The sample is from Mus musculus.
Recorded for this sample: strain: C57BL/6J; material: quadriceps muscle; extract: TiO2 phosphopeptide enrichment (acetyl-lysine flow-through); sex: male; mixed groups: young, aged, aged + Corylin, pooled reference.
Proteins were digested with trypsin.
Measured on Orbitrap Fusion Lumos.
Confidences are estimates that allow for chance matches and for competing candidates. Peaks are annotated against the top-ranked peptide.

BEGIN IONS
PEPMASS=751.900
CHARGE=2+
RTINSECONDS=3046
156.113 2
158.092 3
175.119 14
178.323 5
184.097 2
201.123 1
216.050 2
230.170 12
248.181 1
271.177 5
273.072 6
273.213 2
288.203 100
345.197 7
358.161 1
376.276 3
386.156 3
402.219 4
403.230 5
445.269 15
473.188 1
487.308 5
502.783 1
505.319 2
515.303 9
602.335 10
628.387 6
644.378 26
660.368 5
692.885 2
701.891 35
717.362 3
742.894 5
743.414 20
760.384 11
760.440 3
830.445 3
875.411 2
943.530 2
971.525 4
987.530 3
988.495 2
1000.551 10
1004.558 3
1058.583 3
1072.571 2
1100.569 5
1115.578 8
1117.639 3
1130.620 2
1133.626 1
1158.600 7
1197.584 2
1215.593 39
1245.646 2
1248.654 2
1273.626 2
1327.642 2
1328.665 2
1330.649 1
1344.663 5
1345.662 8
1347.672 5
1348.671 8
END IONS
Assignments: {"158.092": "y1-NH3", "175.119": "y1", "230.170": "cleaved tag", "271.177": "y2-NH3", "288.203": "y2", "345.197": "b1", "358.161": "internal K[Succinyl]E", "402.219": "b2", "403.230": "y3", "473.188": "internal DK[Succinyl]E", "487.308": "a3", "515.303": "b3", "628.387": "b4", "742.894": "prec-H2O^2", "743.414": "b5", "760.384": "y5", "875.411": "y6", "943.530": "a6", "971.525": "b6", "988.495": "y7", "1072.571": "a7", "1100.569": "b7", "1158.600": "y9", "1197.584": "b8-H2O", "1215.593": "b8"}
Proposed peptide: [TMT6plex]-DGIIDK[Succinyl]EDLR, 0.90
Modified residues: a TMT 6/10/11-plex tag on the N-terminus and succinylation on K6 | Elemental formula: C61[13C]4H108N15[15N]O24 | Matched intensity: 57% | Cleavages seen: 9 of 9 | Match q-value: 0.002 | Neutral mass: 1501.785 Da